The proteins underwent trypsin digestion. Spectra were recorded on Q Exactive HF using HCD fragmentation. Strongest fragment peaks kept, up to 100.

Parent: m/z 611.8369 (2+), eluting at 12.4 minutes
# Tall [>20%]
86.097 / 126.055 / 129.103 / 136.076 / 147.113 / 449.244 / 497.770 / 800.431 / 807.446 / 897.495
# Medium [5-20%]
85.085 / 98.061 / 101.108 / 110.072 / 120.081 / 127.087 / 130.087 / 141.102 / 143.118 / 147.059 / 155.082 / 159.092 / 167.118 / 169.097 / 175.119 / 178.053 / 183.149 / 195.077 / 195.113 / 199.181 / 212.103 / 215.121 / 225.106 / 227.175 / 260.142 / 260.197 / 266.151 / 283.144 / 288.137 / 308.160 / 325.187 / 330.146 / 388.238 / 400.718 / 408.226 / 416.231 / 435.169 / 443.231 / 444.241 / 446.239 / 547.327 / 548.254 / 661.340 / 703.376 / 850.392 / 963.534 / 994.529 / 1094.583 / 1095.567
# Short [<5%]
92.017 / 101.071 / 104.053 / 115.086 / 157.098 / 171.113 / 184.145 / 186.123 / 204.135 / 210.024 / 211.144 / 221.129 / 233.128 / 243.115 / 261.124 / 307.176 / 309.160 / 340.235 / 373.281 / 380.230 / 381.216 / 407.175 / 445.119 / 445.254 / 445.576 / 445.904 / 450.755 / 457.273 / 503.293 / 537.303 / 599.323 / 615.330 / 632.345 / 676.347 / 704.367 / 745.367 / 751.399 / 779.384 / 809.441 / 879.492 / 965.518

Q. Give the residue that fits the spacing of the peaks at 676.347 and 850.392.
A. For a gap of 174.045, the match is cysteine (C) with propionamide, with residue mass 174.046.

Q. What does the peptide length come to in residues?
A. 10 residues.

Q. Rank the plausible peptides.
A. KMGVPYC(pam)IIK (90%)

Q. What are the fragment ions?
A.
imm(L/I)	86.10
a1	101.11
imm(M)	104.05
y1-H2O	129.10
y1-NH3	130.09
imm(Y)	136.08
y1	147.11
b2-NH3	243.12
b2	260.14
y2	260.20
internal MGV	288.14
y3	373.28
a4	388.24
b4	416.23
internal PYC(pam)	435.17
y4	547.33
internal PYC(pam)I	548.25
internal PYC(pam)II	661.34
b6	676.35
y6	807.45
b7	850.39
y8	963.53
y9	1094.58

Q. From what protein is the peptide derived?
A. Large ribosomal subunit protein eL8 (RPL7A, P62424), residues 176 to 185.

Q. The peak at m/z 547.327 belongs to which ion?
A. m/z 547.327 is labelled y4, which refers to the last 4 residues (CIIK), charge 1+.

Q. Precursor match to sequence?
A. -1.7 ppm, based on a calculated m/z of 611.8380.

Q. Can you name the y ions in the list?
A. y1, y2, y3, y4, y6, y8 and y9.